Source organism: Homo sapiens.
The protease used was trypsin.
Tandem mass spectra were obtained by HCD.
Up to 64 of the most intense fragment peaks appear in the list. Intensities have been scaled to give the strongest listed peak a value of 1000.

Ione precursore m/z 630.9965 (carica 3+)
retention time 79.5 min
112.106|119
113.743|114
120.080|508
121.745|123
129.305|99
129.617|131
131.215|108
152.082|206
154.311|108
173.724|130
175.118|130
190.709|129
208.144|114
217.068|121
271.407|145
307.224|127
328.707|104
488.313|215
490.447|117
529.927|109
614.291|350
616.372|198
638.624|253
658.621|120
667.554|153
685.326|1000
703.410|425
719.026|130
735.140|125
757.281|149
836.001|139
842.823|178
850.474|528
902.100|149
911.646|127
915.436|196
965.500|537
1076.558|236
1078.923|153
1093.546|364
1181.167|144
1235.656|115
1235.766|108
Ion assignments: 120.080 imm F | 152.082 a1 | 175.118 y1 | 488.313 y4 | 614.291 b5 | 616.372 y5 | 685.326 b6 | 703.410 y6 | 850.474 y7 | 965.500 y8 | 1093.546 y9
Rank 1: (ac)-HTVYAALQDFSQVTLR
Match confidence: very strong
Precursor mass error: +2.2 ppm
Taxon: Homo sapiens
Neutral mass: 1889.968 Da
Order taken from the database: H1-A5, V13-L15